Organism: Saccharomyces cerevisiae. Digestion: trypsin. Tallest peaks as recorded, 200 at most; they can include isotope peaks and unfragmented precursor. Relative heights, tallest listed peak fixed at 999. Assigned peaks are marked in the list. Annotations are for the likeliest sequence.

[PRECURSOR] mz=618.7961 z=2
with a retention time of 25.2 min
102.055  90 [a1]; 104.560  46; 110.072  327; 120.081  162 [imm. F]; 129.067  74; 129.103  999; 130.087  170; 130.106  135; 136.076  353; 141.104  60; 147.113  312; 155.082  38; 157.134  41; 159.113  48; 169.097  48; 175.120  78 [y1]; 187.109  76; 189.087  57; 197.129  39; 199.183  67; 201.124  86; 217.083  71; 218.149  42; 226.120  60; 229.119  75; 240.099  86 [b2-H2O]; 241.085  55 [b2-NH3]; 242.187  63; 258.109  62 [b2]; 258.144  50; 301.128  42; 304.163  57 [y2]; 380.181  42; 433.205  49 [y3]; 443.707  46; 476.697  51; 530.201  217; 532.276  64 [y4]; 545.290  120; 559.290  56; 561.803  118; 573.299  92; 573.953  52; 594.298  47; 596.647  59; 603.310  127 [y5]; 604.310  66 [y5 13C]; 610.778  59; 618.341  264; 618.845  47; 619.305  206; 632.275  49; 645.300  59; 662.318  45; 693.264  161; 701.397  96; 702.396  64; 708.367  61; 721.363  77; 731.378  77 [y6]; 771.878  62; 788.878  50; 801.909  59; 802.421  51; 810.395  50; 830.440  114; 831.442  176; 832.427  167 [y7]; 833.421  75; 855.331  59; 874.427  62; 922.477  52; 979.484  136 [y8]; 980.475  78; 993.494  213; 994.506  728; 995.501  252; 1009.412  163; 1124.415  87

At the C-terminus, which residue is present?
Arginine, symbol R.

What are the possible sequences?
EQFTQAVEER
Reliability: 99%

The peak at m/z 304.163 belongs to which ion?
The peak at m/z 304.163 is assigned to y2, which represents the last 2 residues (ER), charge 1+.

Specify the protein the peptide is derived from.
Serine/threonine-protein kinase KIN3 (KIN3, P22209), residues 389 to 398.

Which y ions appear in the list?
y1, y2, y3, y4, y5, y6, y7 and y8.